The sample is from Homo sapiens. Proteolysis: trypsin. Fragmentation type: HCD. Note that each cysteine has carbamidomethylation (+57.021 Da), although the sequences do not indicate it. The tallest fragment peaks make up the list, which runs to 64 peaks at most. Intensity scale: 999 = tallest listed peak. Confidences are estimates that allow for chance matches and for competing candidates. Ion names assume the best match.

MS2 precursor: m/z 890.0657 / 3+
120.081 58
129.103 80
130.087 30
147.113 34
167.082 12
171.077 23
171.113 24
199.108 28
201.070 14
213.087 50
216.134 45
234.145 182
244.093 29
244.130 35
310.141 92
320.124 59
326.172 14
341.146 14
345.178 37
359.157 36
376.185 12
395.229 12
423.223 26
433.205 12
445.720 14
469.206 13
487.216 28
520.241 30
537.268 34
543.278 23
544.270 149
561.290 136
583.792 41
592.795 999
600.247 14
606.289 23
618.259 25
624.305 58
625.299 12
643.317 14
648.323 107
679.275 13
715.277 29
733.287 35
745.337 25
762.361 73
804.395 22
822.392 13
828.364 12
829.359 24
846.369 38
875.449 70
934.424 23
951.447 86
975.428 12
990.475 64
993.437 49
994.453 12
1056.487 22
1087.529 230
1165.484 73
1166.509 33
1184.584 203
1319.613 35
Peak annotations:
- 120.081: immonium F
- 129.103: y1-H2O
- 130.087: y1-NH3
- 147.113: y1
- 171.113: int(TP-CO)
- 199.108: int(TP)
- 213.087: int(PD)
- 216.134: a3
- 234.145: y2
- 244.093: int(DQ)
- 244.130: b3
- 310.141: int(PPD)
- 320.124: int(FGD)
- 326.172: int(PDL)
- 341.146: b4-H2O
- 345.178: y3-H2O
- 359.157: b4
- 376.185: int(DLF)
- 423.223: int(PPDL)
- 469.206: b5-H2O
- 487.216: b5
- 537.268: int(PPDLN)
- 543.278: y5-H2O
- 544.270: y10^2+
- 561.290: y5
- 583.792: y11-H2O^2+
- 592.795: y11^2+
- 600.247: b6-H2O
- 618.259: b6
- 624.305: int(PPDLNS)
- 643.317: y12^2+
- 648.323: y6
- 715.277: b7-H2O
- 733.287: b7
- 745.337: y7-NH3
- 762.361: y7
- 828.364: b8-H2O
- 846.369: b8
- 875.449: y8
- 975.428: b9-H2O
- 990.475: y9
- 993.437: b9
- 1087.529: y10
- 1165.484: b11
- 1184.584: y11
Leading candidate: SGVDQMDLFGDMSTPPDLNSPTESK
Estimated confidence: high, 99%
Monoisotopic mass: 2667.1680 Da
Organism: Homo sapiens
Measured neutral mass: 2667.175 Da